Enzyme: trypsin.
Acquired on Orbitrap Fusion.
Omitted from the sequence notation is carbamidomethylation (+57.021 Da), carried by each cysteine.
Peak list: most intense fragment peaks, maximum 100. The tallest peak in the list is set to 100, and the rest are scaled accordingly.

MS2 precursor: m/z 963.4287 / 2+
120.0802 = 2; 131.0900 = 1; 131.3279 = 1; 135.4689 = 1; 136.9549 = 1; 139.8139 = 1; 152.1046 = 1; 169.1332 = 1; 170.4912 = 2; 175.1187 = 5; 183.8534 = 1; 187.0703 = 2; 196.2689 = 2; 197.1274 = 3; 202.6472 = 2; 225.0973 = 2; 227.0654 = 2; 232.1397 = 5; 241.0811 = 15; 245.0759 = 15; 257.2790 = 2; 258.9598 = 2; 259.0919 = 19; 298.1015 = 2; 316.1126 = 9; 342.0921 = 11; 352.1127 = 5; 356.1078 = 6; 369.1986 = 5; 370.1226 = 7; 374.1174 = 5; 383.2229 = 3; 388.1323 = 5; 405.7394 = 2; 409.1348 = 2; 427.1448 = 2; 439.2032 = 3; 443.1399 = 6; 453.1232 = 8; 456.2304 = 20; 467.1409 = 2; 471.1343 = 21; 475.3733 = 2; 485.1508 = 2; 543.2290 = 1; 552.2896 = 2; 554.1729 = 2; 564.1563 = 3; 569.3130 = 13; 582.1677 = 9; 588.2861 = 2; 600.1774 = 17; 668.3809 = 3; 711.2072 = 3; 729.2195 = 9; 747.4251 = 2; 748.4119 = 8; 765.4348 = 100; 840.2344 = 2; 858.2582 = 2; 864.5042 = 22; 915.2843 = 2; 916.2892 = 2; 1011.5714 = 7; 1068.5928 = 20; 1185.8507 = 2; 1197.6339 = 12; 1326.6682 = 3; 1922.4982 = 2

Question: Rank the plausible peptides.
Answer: [-17.0265]-QDDEEEEGFVPVISHGR
P(correct): 99%

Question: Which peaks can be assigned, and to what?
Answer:
  175.12 y1
  232.14 y2
  369.20 y3
  456.23 y4
  569.31 y5
  668.38 y6
  765.43 y7
  864.50 y8
  1011.57 y9
  1068.59 y10
  1197.63 y11
  1326.67 y12
  227.07 b2
  342.09 b3
  471.13 b4
  600.18 b5
  729.22 b6
  858.26 b7
  915.28 b8
  439.20 y4-NH3
  552.29 y5-NH3
  747.43 y7-H2O
  748.41 y7-NH3
  453.12 b4-H2O
  582.17 b5-H2O
  711.21 b6-H2O
  443.14 a4
  169.13 int. VP-CO
  187.07 int. EG
  197.13 int. VP
  225.10 int. SH
  241.08 int. EE-H2O
  245.08 int. DE
  259.09 int. EE
  298.10 int. EEG-H2O
  316.11 int. EEG
  356.11 int. DEE-H2O
  370.12 int. EEE-H2O
  374.12 int. DEE
  388.13 int. EEE
  120.08 F immonium
  916.29 b8 iso1

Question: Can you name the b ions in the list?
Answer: b2, b3, b4, b5, b6, b7 and b8.